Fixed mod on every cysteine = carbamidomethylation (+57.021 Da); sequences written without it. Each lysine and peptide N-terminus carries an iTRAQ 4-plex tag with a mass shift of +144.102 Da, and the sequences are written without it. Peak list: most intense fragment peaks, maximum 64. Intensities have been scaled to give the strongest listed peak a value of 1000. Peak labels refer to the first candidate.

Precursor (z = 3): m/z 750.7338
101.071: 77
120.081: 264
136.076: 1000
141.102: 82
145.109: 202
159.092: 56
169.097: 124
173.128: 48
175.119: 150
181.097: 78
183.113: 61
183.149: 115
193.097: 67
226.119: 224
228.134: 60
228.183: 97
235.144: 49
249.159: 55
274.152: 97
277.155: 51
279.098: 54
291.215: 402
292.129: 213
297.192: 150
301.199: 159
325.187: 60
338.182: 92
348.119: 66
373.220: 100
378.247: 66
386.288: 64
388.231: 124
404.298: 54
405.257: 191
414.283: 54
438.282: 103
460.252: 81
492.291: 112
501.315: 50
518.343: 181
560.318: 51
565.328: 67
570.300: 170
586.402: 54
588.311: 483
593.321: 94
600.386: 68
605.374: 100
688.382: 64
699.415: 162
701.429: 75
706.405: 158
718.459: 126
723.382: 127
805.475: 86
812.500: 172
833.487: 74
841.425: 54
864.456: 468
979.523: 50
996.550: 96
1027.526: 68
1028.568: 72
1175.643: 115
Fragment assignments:
405.257	y2 +KN
518.343	y3 +L
718.459	y5 +SI
833.487	y6 +D
996.550	y7 +Y
274.152	b1 +E
373.220	b2 +V
460.252	b3 +S
588.311	b4 +Q
864.456	b6 +YI
1027.526	b7 +Y
388.231	y2-NH3
501.315	y3-NH3
701.429	y5-NH3
979.523	y7-NH3
570.300	b4-H2O
560.318	a4
228.134	int. QV
249.159	int. YI-CO
277.155	int. YI
279.098	int. YD
292.129	int. QY
386.288	int. LK
586.402	int. SILK
101.071	immonium Q
136.076	immonium Y
145.109	tag ion
Top hit: EVSQYIYQVYDSILKN
ID confidence: 99%
Alternative assignments: -
PTMs: only the fixed ones
Molecular formula: C98[13C]6H160N22[15N]2O31
Calculated mass: 2249.1823 Da
Backbone bonds with an ion: 11 of 15
Source protein: AP-2 complex subunit beta (Ap2b1, Q9DBG3)
Location: 922-937
Species: Mus musculus
Termini: one end was not made by the enzyme
Residues the ladder does not order: Y5-I6, Q8-V9, S12-I13, K15-N16

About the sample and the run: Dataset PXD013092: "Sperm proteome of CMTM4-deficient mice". Derived from Mus musculus. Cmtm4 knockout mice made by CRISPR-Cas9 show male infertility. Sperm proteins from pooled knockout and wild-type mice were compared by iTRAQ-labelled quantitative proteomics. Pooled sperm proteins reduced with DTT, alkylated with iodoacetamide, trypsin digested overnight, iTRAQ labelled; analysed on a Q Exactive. Sample details: material: sperm; itraq mix: Cmtm4 knockout and wild type. Peptides were generated by digestion with trypsin. Recorded on Q Exactive.